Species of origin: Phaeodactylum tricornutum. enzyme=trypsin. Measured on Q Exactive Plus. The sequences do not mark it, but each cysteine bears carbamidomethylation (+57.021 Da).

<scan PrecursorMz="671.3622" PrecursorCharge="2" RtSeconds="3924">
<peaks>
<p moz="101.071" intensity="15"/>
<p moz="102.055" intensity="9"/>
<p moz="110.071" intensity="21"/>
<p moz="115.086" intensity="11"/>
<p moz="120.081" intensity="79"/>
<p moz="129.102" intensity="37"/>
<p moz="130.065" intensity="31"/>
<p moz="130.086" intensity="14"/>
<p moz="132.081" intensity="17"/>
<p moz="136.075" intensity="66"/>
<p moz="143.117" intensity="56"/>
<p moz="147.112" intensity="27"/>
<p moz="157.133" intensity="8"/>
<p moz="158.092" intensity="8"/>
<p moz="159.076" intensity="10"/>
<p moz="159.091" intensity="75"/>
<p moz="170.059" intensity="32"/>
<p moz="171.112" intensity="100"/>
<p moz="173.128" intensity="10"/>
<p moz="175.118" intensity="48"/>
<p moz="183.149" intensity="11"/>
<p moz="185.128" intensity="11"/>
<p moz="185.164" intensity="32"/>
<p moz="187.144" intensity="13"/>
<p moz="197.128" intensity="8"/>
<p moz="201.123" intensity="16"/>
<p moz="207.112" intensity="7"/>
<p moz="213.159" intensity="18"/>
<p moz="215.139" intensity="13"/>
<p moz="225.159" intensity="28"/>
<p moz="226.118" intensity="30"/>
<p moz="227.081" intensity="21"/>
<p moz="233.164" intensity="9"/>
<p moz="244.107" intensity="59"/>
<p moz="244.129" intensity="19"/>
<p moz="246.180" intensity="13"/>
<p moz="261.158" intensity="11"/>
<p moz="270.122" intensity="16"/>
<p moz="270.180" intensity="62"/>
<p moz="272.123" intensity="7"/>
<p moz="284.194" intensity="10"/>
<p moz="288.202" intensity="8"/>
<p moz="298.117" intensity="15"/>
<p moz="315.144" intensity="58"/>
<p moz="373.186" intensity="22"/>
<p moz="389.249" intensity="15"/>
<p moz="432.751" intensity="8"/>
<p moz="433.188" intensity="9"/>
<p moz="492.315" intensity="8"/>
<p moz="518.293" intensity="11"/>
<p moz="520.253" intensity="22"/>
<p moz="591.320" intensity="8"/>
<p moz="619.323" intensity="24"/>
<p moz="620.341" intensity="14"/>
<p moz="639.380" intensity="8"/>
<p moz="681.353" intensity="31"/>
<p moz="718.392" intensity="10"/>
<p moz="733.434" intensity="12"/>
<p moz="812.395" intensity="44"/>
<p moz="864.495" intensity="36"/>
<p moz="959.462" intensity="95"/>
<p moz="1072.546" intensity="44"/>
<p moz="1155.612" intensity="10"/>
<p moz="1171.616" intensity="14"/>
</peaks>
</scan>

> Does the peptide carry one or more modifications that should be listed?
The answer is no.

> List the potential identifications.
VAVIFMYETLR (0.90)

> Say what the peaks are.
102.055: immonium E
120.081: immonium F
136.075: immonium Y
143.117: a2
158.092: y1-NH3
171.112: b2
175.118: y1
185.164: int. VI-CO
187.144: int. TL-CO
197.128: int. TL-H2O
213.159: int. VI
215.139: int. TL
233.164: int. IF-CO
261.158: int. IF
270.180: b3
284.194: int. AVI
288.202: y2
389.249: y3
518.293: y4
681.353: y5
812.395: y6
959.462: y7
1072.546: y8
1171.616: y9

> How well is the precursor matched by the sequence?
That is an error of -4.8 ppm, since the calculated m/z is 671.3654.

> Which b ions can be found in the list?
b2 and b3.